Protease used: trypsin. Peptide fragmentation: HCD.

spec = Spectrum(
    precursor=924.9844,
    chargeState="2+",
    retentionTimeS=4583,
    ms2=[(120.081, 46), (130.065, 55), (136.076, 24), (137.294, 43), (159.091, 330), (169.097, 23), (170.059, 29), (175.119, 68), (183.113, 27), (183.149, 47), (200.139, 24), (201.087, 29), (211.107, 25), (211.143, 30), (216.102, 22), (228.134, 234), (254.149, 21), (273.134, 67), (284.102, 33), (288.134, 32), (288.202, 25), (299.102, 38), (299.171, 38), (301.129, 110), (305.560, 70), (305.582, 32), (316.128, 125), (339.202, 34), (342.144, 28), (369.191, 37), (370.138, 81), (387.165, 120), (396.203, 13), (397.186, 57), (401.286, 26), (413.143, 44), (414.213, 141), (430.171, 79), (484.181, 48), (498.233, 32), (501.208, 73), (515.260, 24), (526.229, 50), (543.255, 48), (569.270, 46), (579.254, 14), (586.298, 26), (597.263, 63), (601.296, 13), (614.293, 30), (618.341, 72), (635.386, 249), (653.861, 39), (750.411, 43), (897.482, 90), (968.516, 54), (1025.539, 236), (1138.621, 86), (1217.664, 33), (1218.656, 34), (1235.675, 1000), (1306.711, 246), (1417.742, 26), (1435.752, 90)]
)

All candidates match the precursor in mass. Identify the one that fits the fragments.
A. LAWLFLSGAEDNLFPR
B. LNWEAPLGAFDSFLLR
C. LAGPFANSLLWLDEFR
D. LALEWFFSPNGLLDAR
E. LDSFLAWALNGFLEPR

Best fit: B
Totals of matched b and y ions: 1 for A, 18 for B, 2 for C, 1 for D and 1 for E.

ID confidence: secure, 99%
Peak annotations:
* 120.081 = imm F
* 159.091 = imm W
* 169.097 = int. AP
* 175.119 = y1
* 183.149 = int. PL-CO
* 200.139 = a2
* 201.087 = int. EA
* 211.107 = b2-NH3
* 211.143 = int. PL
* 228.134 = b2
* 273.134 = int. NW-CO
* 288.134 = int. WE-CO
* 288.202 = y2
* 301.129 = int. NW
* 316.128 = int. WE
* 339.202 = int. APLG
* 387.165 = int. WEA
* 396.203 = b3-H2O
* 397.186 = b3-NH3
* 401.286 = y3
* 414.213 = b3
* 430.171 = int. NWE
* 501.208 = int. NWEA
* 515.260 = a4
* 526.229 = b4-NH3
* 543.255 = b4
* 586.298 = a5
* 597.263 = b5-NH3
* 601.296 = int. PLGAFD
* 614.293 = b5
* 618.341 = y11++
* 635.386 = y5
* 653.861 = y12++
* 750.411 = y6
* 897.482 = y7
* 968.516 = y8
* 1025.539 = y9
* 1138.621 = y10
* 1217.664 = y11-H2O
* 1218.656 = y11-NH3
* 1235.675 = y11
* 1306.711 = y12
* 1417.742 = y13-H2O
* 1435.752 = y13